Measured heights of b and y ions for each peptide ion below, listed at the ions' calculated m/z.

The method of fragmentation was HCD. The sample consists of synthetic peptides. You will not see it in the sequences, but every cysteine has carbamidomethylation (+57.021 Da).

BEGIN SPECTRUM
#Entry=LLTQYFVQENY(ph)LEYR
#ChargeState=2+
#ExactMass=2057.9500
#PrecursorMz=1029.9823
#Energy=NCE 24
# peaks
[175.119, 14.00] [y1] [227.175, 22.00] [b2] [328.223, 10.00] [b3] [338.182, 23.00] [y2] [456.282, 20.00] [b4]
[467.225, 18.99] [y3] [580.309, 23.00] [y4] [619.345, 35.01] [b5] [766.413, 27.00] [b6] [802.345, 18.01] [y11²⁺]
[823.339, 14.00] [y5] [865.482, 32.01] [b7] [866.374, 23.00] [y12²⁺] [916.898, 62.99] [y13²⁺] [937.382, 40.99] [y6]
[973.440, 9.00] [y14²⁺] [993.540, 13.00] [b8] [1066.424, 42.99] [y7] [1122.583, 10.00] [b9] [1194.483, 62.99] [y8]
[1293.551, 87.01] [y9] [1440.620, 100.00] [y10] [1479.656, 9.00] [b11] [1603.683, 37.99] [y11] [1721.782, 3.00] [b13]
END SPECTRUM

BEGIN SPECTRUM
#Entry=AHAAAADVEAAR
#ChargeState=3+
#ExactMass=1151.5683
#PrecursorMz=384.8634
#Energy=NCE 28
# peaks
[159.100, 1.00] [y3²⁺] [175.119, 23.00] [y1] [209.103, 25.00] [b2] [246.156, 15.00] [y2] [247.130, 3.00] [b6²⁺]
[273.156, 3.00] [y5²⁺] [280.140, 22.00] [b3] [304.643, 2.00] [b7²⁺] [317.193, 64.01] [y3] [351.178, 18.99] [b4]
[422.215, 33.01] [b5] [446.236, 100.00] [y4] [493.252, 23.00] [b6] [545.304, 14.00] [y5] [608.279, 62.99] [b7]
[660.331, 6.00] [y6] [707.347, 8.00] [b8]
END SPECTRUM

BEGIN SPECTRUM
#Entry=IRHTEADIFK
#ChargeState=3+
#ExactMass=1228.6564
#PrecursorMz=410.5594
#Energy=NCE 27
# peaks
[147.113, 31.01] [y1] [204.129, 8.00] [b3²⁺] [254.653, 12.00] [b4²⁺] [270.192, 11.00] [b2] [294.181, 25.00] [y2]
[319.174, 23.00] [b5²⁺] [354.693, 9.00] [b6²⁺] [407.251, 37.01] [b3] [412.213, 100.00] [y7²⁺] [468.749, 8.00] [b8²⁺]
[480.743, 1.00] [y8²⁺] [508.299, 3.00] [b4] [522.292, 10.00] [y4] [542.283, 2.00] [b9²⁺] [558.793, 6.00] [y9²⁺]
[593.329, 26.00] [y5] [637.342, 4.00] [b5] [708.379, 2.00] [b6] [722.372, 10.00] [y6] [823.420, 40.99] [y7]
[936.490, 11.00] [b8]
END SPECTRUM

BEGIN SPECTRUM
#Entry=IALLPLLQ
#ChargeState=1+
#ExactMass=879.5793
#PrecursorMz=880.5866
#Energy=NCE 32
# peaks
[147.076, 8.00] [y1] [185.128, 5.00] [b2] [260.160, 15.00] [y2] [298.213, 24.00] [b3] [411.297, 14.00] [b4]
[470.297, 8.00] [y4] [508.349, 100.00] [b5] [621.433, 54.98] [b6] [734.517, 7.00] [b7]
END SPECTRUM

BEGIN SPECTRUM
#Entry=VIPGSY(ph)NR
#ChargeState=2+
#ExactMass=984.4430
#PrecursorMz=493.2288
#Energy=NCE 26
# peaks
[213.160, 4.00] [b2] [387.153, 100.00] [y6²⁺] [619.224, 1.00] [y4] [676.245, 4.00] [y5] [773.298, 18.99] [y6]
END SPECTRUM